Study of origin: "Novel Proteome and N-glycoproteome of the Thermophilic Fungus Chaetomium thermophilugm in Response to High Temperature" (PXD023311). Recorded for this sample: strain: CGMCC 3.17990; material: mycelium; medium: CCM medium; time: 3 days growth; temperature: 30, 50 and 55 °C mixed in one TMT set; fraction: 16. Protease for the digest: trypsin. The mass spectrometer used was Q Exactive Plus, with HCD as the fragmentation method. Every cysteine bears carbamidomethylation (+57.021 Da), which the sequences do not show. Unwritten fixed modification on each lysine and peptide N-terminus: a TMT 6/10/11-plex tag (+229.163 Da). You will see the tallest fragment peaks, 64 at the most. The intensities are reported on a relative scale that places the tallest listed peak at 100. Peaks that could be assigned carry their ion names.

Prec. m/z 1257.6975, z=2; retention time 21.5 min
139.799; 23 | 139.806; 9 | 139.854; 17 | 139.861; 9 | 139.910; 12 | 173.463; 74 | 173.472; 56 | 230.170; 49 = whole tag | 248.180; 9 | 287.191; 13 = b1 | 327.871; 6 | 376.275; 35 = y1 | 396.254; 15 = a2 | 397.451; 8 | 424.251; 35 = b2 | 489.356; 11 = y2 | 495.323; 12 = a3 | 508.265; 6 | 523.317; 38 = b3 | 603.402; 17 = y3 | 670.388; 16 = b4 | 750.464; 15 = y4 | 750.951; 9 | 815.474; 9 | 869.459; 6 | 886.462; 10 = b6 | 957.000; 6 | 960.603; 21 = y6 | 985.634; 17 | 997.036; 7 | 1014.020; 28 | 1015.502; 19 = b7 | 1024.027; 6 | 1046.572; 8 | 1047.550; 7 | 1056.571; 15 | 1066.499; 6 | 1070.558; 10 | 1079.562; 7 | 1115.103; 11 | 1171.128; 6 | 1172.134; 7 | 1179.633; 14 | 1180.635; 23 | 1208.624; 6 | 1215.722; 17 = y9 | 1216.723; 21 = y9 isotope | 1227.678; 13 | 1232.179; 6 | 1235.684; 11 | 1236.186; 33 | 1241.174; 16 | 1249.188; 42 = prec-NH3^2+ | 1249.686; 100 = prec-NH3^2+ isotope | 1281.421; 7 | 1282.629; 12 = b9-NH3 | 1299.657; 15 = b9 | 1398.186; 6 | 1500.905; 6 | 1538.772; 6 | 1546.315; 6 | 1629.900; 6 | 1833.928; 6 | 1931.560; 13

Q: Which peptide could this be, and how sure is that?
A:
* GHVFSEEQRPGTPLFNIK: 0.99